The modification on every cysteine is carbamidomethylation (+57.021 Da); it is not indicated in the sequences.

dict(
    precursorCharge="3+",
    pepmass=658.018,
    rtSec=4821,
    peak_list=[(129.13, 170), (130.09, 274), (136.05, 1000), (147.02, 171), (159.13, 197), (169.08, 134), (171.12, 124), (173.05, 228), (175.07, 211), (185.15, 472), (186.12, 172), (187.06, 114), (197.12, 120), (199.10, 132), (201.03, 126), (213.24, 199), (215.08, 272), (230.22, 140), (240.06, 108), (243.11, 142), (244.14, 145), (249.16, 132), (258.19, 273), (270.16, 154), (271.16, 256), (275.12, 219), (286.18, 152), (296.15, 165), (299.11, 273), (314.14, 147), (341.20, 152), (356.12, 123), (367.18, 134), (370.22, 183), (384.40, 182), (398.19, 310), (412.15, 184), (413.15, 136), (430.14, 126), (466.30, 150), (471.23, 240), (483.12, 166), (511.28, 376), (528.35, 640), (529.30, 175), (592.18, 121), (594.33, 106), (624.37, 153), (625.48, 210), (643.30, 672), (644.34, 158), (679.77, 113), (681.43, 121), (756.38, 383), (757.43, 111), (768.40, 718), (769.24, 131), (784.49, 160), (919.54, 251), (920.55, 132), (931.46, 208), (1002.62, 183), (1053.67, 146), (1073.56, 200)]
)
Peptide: VLGGAILGDQEYIDGPVQK
Probability: 0.99
Runners-up: -
Elemental formula: C88H142N22O29
Monoisotopic mass: 1971.0313 Da
Cleavages seen: 13 of 18
Protein: O-succinylhomoserine sulfhydrylase (metZ, I7FEA6)
Protein positions: 228-246
Organism: Mycolicibacterium smegmatis
Precursor neutral mass: 1971.032 Da
Residues whose order the peaks leave open: V1-L2, G4-A5, D9-E11, P16-V17
Peak labels:
y1-NH3 130.09
Y immonium 136.05
y1 147.02
a2 185.15
b2 213.24
b3 270.16
y2 275.12
a5 370.22
b5 398.19
y4 471.23
b6 511.28
y5 528.35
y5 isotope 529.30
b7 624.37
y6 643.30
y6 isotope 644.34
b8 681.43
y7 756.38
y7 isotope 757.43
y8 919.54
y8 isotope 920.55
b11 1053.67

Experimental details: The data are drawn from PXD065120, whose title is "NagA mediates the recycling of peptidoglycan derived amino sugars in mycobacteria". Sample species: Mycolicibacterium smegmatis. Sample conditions: material: whole cells; medium: Middlebrook 7H9; time: mid-exponential phase (OD600 0.8); genotype: nagA deletion mutant. Proteolysis was carried out with trypsin. The peptides were measured on Orbitrap Fusion. Fragment tolerance: 0.5 m/z.